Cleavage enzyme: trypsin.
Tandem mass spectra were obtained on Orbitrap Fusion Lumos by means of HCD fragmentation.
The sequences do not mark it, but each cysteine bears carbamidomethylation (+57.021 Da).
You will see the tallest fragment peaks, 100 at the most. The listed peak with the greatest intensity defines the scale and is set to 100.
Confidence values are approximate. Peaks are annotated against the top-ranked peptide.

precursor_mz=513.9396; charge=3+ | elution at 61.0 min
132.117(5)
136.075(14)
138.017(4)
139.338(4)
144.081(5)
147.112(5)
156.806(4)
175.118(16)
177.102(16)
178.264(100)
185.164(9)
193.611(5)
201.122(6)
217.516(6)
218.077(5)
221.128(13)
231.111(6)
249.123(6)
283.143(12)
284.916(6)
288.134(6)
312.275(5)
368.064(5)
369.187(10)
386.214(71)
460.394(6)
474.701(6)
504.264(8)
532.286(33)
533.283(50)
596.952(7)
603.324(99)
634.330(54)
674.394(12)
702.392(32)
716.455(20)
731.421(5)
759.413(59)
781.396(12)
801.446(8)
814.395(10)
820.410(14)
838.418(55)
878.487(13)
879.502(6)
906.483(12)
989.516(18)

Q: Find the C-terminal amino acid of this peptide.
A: Arginine, R.

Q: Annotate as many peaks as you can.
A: 175.118 y1 | 193.611 y3++ | 221.128 internal FT-CO | 231.111 internal FT-H2O | 249.123 internal FT | 369.187 y3-NH3 | 386.214 y3 | 504.264 b9++ | 532.286 b4 | 533.283 y4 | 603.324 b5 | 634.330 y5 | 674.394 a6 | 702.392 b6 | 731.421 a7 | 759.413 b7 | 781.396 y6 | 820.410 y7-H2O | 838.418 y7 | 878.487 a8 | 906.483 b8 | 989.516 b9-H2O

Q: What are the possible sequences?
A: RIFDAVGFTFPNR
Posterior probability: 0.99